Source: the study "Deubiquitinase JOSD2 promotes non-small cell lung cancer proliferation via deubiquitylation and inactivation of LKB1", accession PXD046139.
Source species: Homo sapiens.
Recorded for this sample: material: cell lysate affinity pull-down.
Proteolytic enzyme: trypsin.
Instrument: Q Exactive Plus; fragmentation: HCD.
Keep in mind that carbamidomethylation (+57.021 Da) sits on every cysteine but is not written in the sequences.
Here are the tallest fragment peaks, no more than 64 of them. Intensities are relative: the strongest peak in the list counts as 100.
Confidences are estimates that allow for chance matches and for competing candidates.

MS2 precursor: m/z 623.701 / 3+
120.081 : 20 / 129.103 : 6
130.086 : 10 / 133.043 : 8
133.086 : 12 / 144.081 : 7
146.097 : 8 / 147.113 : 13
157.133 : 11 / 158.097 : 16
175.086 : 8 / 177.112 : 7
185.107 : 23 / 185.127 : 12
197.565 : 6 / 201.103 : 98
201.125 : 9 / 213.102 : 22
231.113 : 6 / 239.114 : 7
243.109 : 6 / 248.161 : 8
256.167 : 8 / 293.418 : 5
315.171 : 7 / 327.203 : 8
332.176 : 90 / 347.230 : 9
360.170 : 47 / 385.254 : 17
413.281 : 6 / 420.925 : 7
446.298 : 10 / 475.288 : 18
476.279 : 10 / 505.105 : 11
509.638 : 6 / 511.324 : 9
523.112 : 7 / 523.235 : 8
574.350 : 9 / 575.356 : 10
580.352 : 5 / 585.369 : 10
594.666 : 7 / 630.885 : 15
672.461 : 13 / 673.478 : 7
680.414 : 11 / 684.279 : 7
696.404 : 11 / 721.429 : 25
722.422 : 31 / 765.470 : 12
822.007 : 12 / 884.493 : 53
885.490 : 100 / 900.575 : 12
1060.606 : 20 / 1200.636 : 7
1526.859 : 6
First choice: LAAALAQGLCEVLLVVTK (confidence 0.99)
Mods: only the fixed ones
Elemental formula: C84H149N21O24S
Calculated monoisotopic mass: 1868.0805 Da
Cleavages seen: 12 of 17
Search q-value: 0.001
Organism: Homo sapiens
Measured neutral mass: 1868.081 Da
Specificity: one end was not made by the enzyme
Assigned peaks:
120.081 : 20 [?] / 129.103 : 6 [y1-H2O]
130.086 : 10 [y1-NH3] / 133.043 : 8 [imm. C(cam)]
133.086 : 12 [?] / 144.081 : 7 [?]
146.097 : 8 [?] / 147.113 : 13 [y1]
157.133 : 11 [a2] / 158.097 : 16 [?]
175.086 : 8 [?] / 177.112 : 7 [?]
185.107 : 23 [?] / 185.127 : 12 [b2]
197.565 : 6 [?] / 201.103 : 98 [?]
201.125 : 9 [?] / 213.102 : 22 [?]
231.113 : 6 [?] / 239.114 : 7 [?]
243.109 : 6 [?] / 248.161 : 8 [y2]
256.167 : 8 [b3] / 293.418 : 5 [?]
315.171 : 7 [?] / 327.203 : 8 [b4]
332.176 : 90 [?] / 347.230 : 9 [y3]
360.170 : 47 [?] / 385.254 : 17 [?]
413.281 : 6 [?] / 420.925 : 7 [?]
446.298 : 10 [y4] / 475.288 : 18 [?]
476.279 : 10 [?] / 505.105 : 11 [?]
509.638 : 6 [?] / 511.324 : 9 [b6]
523.112 : 7 [?] / 523.235 : 8 [?]
574.350 : 9 [?] / 575.356 : 10 [?]
580.352 : 5 [?] / 585.369 : 10 [?]
594.666 : 7 [?] / 630.885 : 15 [?]
672.461 : 13 [y6] / 673.478 : 7 [?]
680.414 : 11 [?] / 684.279 : 7 [?]
696.404 : 11 [b8] / 721.429 : 25 [?]
722.422 : 31 [?] / 765.470 : 12 [?]
822.007 : 12 [?] / 884.493 : 53 [?]
885.490 : 100 [?] / 900.575 : 12 [y8]
1060.606 : 20 [y9] / 1200.636 : 7 [?]
1526.859 : 6 [?]